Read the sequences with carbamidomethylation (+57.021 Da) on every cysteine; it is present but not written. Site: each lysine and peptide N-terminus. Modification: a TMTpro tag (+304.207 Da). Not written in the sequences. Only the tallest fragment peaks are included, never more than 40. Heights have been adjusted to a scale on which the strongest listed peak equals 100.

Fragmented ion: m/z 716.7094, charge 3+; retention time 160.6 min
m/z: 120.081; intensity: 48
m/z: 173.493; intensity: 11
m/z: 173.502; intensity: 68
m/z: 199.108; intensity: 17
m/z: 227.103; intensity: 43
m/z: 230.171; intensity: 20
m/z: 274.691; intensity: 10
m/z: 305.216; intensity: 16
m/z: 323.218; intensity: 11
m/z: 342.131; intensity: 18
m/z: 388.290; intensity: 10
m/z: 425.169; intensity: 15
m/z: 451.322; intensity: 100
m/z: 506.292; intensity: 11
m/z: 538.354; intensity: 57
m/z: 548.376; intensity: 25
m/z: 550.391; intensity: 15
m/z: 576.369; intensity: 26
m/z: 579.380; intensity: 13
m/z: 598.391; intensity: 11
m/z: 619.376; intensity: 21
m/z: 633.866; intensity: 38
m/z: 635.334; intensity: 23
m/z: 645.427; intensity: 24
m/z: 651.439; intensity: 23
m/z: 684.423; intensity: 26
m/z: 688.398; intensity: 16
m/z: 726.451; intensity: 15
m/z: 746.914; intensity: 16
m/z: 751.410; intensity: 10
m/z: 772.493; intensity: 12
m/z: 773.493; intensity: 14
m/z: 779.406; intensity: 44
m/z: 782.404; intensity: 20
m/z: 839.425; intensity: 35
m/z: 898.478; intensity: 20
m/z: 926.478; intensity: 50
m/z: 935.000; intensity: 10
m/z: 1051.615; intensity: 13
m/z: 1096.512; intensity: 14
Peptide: NSLCFPEDTEISK [0.99]
Modifications: only the fixed ones
Chemical formula: C81[13C]14H152N18[15N]4O31S
Precursor mass error: -0.1 ppm
Cleavages seen: 7 of 12
Species: Mus musculus
Neutral mass: 2147.106 Da
Matched peaks:
imm. F	120.081
cleaved tag	305.216
PED internal	342.131
y1	451.322
b2	506.292
y2	538.354
b3	619.376
y3	651.439
a4	751.410
b4	779.406
a5	898.478
b5	926.478

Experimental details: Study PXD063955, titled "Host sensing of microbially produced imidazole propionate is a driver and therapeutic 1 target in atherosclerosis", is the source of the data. Source species: Mus musculus. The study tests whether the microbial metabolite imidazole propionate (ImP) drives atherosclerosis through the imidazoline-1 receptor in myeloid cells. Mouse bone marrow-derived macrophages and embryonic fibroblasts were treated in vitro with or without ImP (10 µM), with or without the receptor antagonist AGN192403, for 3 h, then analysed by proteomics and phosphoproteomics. Protein digestion was performed with trypsin. These are HCD spectra acquired on Orbitrap Fusion.